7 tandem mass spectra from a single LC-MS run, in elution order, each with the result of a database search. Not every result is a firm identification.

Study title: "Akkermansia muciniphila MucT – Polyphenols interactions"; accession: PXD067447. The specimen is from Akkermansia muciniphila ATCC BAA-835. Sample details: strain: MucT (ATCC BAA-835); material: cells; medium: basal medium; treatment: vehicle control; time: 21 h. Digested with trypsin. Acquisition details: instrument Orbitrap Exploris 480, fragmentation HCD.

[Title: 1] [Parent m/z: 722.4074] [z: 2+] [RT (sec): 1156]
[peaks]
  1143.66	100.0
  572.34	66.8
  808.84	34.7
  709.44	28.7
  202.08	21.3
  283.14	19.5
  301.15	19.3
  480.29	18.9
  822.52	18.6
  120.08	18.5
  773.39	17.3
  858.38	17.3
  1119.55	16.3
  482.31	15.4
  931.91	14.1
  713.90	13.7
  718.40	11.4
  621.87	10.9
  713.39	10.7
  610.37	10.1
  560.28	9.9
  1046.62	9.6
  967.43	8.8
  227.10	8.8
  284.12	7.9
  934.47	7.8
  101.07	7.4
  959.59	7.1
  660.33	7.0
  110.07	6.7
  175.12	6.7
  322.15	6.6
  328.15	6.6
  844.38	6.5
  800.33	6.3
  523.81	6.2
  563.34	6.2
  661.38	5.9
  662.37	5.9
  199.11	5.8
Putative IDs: {"NSVPSHIVQPLPR": "99%"}
Chemical formula: C64H106N20O18
Explained intensity: 63%
Bonds covered: 9 of 12
Cleavage: one end was not made by the enzyme
Residues the ladder does not order: N1-S2, P10-P12
Peak labels: y1+ (175.12), y4+ (482.31), y5+ (610.37), y6+ (709.44), y7+ (822.52), y8++ (480.29), y9+ (1046.62), y9++ (523.81), y10+ (1143.66), y10++ (572.34), y11++ (621.87), b2+ (202.08), b3+ (301.15), b3-H2O+ (283.14), b3-NH3+ (284.12), p-NH3++ (713.90), internal PSH (322.15), imm(Q) (101.07), imm(H) (110.07)

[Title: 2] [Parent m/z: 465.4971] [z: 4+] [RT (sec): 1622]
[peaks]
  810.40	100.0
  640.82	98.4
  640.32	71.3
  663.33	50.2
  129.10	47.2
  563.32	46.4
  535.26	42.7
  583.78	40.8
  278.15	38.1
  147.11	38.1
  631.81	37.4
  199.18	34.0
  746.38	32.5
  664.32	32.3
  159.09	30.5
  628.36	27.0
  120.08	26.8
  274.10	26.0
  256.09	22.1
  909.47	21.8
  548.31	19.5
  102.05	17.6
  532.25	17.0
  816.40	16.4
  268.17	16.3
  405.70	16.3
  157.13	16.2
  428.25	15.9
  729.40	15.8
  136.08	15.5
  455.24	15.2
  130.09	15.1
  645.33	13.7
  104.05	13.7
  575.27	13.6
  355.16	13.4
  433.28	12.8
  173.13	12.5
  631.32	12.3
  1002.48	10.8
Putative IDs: {"YKGTLLDGTVFDDTKGK with an M+1 precursor": "90%"}
Chemical formula: C83H132N20O28
Explained intensity: 43%
Bonds covered: 7 of 16
Residues the ladder does not order: Y1-L5, L6-T9, T14-G16
Peak labels: y1+ (147.11), y4+ (433.28), y5+ (548.31), y6+ (663.33), y7+ (810.40), y7++ (405.70), y8+ (909.47), y8++ (455.24), b5+ (563.32), y1-H2O+ (129.10), y1-NH3+ (130.09), y14-H2O++ (746.38), internal DGT-H2O (256.09), internal DGT (274.10), imm(F) (120.08), imm(Y) (136.08)

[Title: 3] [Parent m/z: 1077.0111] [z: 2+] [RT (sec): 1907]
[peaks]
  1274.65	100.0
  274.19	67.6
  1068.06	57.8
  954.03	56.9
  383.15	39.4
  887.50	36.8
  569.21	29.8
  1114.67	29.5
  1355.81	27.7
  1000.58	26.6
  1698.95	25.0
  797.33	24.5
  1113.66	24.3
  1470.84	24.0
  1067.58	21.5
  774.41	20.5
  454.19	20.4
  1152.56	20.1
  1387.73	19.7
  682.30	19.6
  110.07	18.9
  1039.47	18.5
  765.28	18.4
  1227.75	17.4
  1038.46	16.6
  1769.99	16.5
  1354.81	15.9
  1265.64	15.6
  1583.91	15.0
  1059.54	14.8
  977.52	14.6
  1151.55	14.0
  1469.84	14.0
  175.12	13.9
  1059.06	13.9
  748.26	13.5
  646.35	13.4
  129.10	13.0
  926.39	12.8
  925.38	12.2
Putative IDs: {"DGENCFVIPEAPAHLSPEAR with an M+1 precursor": "60%"}
Peak labels: y1+ (175.12), y9+ (977.52), y12+ (1274.65), y13+ (1387.73), b7+ (765.28), b7-NH3+ (748.26), imm(H) (110.07)

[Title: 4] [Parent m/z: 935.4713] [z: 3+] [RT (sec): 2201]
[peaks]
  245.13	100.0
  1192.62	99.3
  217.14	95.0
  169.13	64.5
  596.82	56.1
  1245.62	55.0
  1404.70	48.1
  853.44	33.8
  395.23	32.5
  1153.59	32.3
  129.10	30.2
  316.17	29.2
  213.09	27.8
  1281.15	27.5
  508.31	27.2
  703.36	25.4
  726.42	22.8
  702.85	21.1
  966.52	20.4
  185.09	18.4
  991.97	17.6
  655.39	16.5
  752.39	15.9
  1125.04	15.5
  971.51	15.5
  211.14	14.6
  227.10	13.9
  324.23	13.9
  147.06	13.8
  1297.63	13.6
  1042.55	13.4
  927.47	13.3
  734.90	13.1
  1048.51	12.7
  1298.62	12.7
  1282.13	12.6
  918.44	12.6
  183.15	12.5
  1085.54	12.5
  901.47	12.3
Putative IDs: {"LMAPSPIIFAC[Propionamide]ANPDPEITYQDAKK": "35%"}
Peak labels: y6+ (752.39), y7+ (853.44), y8+ (966.52), y10+ (1192.62), y10++ (596.82), y12+ (1404.70), y12++ (702.85), b2+ (245.13), b3+ (316.17), y1-H2O+ (129.10), a2+ (217.14), internal PI-CO (183.15), internal PS (185.09), internal PI (211.14), internal PD (213.09), internal PE (227.10), internal PII (324.23), internal PSPI (395.23), internal PSPII (508.31), internal PSPIIF (655.39), y12++ M+1 (703.36)

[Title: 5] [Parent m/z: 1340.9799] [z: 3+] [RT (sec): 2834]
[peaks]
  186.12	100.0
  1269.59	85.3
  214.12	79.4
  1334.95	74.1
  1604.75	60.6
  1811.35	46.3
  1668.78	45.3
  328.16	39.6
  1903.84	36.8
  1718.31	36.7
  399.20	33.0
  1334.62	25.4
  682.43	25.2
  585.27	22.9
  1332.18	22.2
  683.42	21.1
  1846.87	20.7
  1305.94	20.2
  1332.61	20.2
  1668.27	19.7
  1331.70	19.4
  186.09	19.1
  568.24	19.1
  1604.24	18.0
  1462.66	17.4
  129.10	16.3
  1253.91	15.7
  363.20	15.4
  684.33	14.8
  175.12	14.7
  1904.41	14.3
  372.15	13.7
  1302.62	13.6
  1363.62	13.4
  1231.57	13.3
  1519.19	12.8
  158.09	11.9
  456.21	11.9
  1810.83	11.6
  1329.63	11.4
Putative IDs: {"NVNAGEVQGLLAQCYFKMSPPAFEKGMENLTSCVTSR with an M+1 precursor": "90%"}
Chemical formula: C173H275N47O55S4
Explained intensity: 63%
Bonds covered: 11 of 36
Residues the ladder does not order: G9-Q13, C14-V34, T35-S36
Peak labels: y1+ (175.12), y3+ (363.20), y24++ (1363.62), y29++ (1604.75), y30++ (1668.78), y31++ (1718.31), y33++ (1811.35), y34++ (1846.87), y36+++ (1302.62), b2+ (214.12), b3+ (328.16), b4+ (399.20), b5+ (456.21), b6+ (585.27), b7+ (684.33), y1-NH3+ (158.09), b6-NH3+ (568.24), a2+ (186.12), p-H2O+++ (1334.62), p-NH3+++ (1334.95), internal NAGE (372.15)

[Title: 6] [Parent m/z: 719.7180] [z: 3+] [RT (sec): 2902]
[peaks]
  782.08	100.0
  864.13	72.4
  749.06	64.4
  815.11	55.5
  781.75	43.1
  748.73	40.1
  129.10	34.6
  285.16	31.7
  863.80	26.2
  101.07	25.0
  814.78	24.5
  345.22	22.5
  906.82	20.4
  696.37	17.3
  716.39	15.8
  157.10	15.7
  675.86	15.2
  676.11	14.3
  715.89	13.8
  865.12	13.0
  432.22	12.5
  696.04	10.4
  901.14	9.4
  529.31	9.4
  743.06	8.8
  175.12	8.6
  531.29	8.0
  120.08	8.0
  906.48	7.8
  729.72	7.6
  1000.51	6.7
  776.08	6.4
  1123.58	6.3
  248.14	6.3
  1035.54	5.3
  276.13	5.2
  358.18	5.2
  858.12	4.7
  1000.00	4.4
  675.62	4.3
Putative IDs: {"FIAALPIEAFWGVGHATAER with an M+1 precursor": "15%", "MTRIQLFYSRAYPGNALR": "15%"}
Different peptides fit this precursor.
Peak labels (first sequence): y1+ (175.12), y3-NH3+ (358.18), imm(F) (120.08)

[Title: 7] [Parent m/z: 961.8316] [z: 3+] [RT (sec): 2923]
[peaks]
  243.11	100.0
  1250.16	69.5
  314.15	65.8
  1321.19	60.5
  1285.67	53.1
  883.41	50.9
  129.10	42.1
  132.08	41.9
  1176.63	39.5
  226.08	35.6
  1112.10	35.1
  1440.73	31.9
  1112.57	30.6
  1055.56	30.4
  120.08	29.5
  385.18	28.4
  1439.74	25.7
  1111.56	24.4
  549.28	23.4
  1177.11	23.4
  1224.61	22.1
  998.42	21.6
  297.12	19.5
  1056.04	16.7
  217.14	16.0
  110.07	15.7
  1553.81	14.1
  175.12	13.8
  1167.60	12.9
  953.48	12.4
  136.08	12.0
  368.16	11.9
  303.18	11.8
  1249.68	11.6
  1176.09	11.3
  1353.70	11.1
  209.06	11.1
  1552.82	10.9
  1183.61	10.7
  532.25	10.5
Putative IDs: {"NQAAFEIN[Deamidated]DTLLISKLIDGNYPNYR": "90%"}
Chemical formula: C129H199N33O42
Explained intensity: 73%
Bonds covered: 13 of 24
Residues the ladder does not order: N1-Q2, N8-L12, S14-K15, G19-Y21, P22-Y24
Peak labels: y1+ (175.12), y4+ (549.28), y7+ (883.41), y8+ (998.42), y10+ (1224.61), y12+ (1439.74), y13+ (1552.82), y18++ (1055.56), y19++ (1112.10), y20++ (1176.63), y21++ (1250.16), y22++ (1285.67), y23++ (1321.19), b2+ (243.11), b3+ (314.15), b4+ (385.18), b5+ (532.25), y20-H2O++ (1167.60), b2-NH3+ (226.08), b3-NH3+ (297.12), b4-NH3+ (368.16), imm(F) (120.08), imm(Y) (136.08), y12+ M+1 (1440.73)